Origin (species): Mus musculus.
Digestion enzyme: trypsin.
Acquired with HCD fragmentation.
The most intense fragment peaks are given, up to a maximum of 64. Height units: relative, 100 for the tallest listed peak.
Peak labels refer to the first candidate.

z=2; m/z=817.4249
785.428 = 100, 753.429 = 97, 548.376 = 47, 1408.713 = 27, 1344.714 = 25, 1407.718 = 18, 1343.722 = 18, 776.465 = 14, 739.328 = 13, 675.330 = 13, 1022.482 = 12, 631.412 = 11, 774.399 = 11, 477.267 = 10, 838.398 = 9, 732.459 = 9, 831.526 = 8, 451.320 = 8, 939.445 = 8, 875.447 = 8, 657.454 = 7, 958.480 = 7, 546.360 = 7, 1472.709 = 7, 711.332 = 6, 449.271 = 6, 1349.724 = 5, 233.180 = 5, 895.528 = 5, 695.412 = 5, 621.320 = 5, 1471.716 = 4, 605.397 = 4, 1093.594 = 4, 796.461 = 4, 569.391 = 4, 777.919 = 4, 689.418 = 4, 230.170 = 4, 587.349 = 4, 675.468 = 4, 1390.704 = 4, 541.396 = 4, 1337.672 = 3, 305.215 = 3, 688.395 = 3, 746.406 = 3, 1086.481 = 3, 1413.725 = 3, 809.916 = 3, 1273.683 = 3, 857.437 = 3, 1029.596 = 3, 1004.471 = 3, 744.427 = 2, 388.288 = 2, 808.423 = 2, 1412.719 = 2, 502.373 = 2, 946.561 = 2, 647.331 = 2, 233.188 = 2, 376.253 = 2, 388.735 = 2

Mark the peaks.
451.32	y1
548.38	y2
695.41	y3
796.46	y4
895.53	y5
477.27	b2
739.33	b4
838.40	b5
939.45	b6
1086.48	b7
631.41	y3-CH4SO
732.46	y4-CH4SO
831.53	y5-CH4SO
946.56	y6-CH4SO
1093.59	y7-CH4SO
675.33	b4-CH4SO
774.40	b5-CH4SO
875.45	b6-CH4SO
1022.48	b7-CH4SO
449.27	a2
711.33	a4
785.43	parent-CH4SO²⁺
808.42	parent-H2O²⁺
305.22	tag ion

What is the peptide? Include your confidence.
(tmtpro)-GDM(ox)DVTM(ox)PK(tmtpro)
Confidence in the match: 99%

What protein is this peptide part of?
AHNAK nucleoprotein (Ahnak, E9Q616), residues 1781 to 1789.

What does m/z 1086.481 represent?
m/z 1086.481 is assigned as b7, that is, the first 7 residues (GDMDVTM), charge 1+.